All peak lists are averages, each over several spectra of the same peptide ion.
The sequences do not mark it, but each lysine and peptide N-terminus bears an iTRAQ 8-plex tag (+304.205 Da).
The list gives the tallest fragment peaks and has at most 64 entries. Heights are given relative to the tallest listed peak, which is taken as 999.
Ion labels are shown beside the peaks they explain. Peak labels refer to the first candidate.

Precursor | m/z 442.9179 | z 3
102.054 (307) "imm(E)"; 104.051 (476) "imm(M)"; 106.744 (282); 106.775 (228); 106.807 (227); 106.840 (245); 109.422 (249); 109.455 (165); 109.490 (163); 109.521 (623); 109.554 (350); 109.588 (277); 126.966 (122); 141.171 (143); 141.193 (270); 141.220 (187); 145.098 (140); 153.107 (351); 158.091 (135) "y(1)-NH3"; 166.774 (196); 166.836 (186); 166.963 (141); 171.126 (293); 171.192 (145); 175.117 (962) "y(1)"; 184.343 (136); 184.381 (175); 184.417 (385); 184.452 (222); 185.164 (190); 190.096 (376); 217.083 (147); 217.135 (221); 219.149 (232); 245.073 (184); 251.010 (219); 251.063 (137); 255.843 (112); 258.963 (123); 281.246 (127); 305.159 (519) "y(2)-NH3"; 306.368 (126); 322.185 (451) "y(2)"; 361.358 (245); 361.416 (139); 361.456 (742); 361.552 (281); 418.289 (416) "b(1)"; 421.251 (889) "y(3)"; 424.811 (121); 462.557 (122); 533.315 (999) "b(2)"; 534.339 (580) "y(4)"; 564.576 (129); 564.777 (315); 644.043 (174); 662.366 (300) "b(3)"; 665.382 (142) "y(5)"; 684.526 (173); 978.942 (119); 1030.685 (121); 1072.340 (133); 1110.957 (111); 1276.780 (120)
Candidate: LDEMIVFR, 0.99
Modifications: only the fixed ones | Chemical formula: C53[13C]7H99N14[15N]O16S | Monoisotopic mass: 1325.7320 Da | Matched intensity: 36% | Cleavages seen: 7 of 7

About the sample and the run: The origin of the sample is Arabidopsis thaliana. Spectra were acquired by HCD fragmentation.